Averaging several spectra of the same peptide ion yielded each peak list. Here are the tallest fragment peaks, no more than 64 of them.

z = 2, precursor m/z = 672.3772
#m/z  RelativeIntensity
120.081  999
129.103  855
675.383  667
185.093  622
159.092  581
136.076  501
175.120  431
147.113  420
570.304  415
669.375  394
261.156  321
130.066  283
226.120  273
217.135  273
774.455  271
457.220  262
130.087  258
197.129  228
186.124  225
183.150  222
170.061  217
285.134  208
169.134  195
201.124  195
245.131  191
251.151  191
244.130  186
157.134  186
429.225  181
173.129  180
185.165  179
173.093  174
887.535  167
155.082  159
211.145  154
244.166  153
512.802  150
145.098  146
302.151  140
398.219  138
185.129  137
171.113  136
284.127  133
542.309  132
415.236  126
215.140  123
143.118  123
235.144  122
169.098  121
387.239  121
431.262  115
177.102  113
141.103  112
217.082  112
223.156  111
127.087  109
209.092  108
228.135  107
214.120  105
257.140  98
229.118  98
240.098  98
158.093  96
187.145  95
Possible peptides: {"TAFHLVPFGLNK": "99%"}
Molecular formula: C65H98N16O15 | Monoisotopic mass: 1342.7398 Da | Explained intensity: 45%
Ions assigned: y1 at 147.113, y2 at 261.156, y4 at 431.262, y6 at 675.383, y7 at 774.455, y8 at 887.535, y9++ at 512.802, b2 at 173.093, b4 at 457.220, b5 at 570.304, b6 at 669.375, b10++ at 542.309, y1-H2O at 129.103, y1-NH3 at 130.087, y2-NH3 at 244.130, b2-H2O at 155.082, b3-H2O at 302.151, a2 at 145.098, a4 at 429.225, int. FHL at 398.219, int. PFGL at 415.236, imm F at 120.081

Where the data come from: The sample under study is from Escherichia coli. Fragmented using HCD.